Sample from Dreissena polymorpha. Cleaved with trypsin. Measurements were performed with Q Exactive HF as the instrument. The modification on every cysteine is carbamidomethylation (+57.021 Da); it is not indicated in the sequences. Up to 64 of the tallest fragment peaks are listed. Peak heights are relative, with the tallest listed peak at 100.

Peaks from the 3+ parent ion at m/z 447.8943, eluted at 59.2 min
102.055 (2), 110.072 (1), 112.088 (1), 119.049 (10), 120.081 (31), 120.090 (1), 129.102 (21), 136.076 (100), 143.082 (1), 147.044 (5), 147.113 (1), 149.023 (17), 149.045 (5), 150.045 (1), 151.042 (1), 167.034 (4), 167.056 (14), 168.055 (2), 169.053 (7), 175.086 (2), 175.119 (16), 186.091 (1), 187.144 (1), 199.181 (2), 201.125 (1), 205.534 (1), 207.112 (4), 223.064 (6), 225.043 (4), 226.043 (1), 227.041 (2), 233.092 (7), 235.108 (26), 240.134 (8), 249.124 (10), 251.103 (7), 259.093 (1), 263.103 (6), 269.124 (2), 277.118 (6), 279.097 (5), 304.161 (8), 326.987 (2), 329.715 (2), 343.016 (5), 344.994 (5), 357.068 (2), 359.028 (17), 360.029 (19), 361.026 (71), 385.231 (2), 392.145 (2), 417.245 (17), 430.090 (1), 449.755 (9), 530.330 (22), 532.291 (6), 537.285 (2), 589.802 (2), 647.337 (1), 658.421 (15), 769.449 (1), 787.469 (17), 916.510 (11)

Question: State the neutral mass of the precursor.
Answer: 1340.661 Da, found by subtracting 1.00728 from the m/z and multiplying the difference by 3.

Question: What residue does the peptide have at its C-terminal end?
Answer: Residue: arginine (R).

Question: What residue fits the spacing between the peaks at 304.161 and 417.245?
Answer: The gap is 113.084, which matches leucine or isoleucine (L/I), residue mass 113.084.

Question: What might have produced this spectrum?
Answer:
* YDFEEKLLER 0.99

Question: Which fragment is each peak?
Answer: 102.06 [immonium E]; 112.09 [immonium R-NH3]; 120.08 [immonium F]; 136.08 [immonium Y]; 175.12 [y1]; 235.11 [int(DF-CO)]; 249.12 [int(FE-CO)]; 251.10 [a2]; 259.09 [int(EE)]; 263.10 [int(DF)]; 277.12 [int(FE)]; 279.10 [b2]; 304.16 [y2]; 329.72 [y5++]; 385.23 [y6-H2O++]; 392.15 [int(DFE)]; 417.25 [y3]; 449.76 [y7-H2O++]; 530.33 [y4]; 532.29 [y8++]; 589.80 [y9++]; 658.42 [y5]; 769.45 [y6-H2O]; 787.47 [y6]; 916.51 [y7]

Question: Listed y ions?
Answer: y1, y2, y3, y4, y5, y6, y7, y8 and y9.

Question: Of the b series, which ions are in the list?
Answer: b2.